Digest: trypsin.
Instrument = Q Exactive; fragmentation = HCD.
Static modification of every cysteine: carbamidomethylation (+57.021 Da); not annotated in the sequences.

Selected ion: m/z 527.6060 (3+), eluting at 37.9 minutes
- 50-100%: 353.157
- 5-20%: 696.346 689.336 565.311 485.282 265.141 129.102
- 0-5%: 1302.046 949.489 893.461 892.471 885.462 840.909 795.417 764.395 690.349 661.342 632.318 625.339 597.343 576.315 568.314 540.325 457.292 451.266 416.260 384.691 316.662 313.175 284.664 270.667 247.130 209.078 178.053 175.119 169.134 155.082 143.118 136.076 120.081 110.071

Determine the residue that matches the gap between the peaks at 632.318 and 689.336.
Observed 57.018, residue mass 57.021, matched to glycine (G).

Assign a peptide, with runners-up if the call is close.
LRGSAM(ox)GPVMNYLR (99%)

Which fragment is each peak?
y1 (175.119); y3 (451.266); y4 (565.311); y5 (696.346); y6 (795.417); y7 (892.471); y8 (949.489); b5 (485.282); b6 (632.318); b6++ (316.662); b7 (689.336); b9 (885.462); b7-CH4SO (625.339); b8-H2O++ (384.691); a7 (661.342); Y immonium (136.076)

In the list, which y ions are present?
y1, y3, y4, y5, y6, y7 and y8.

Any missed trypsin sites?
Count: 1. Location: after R2.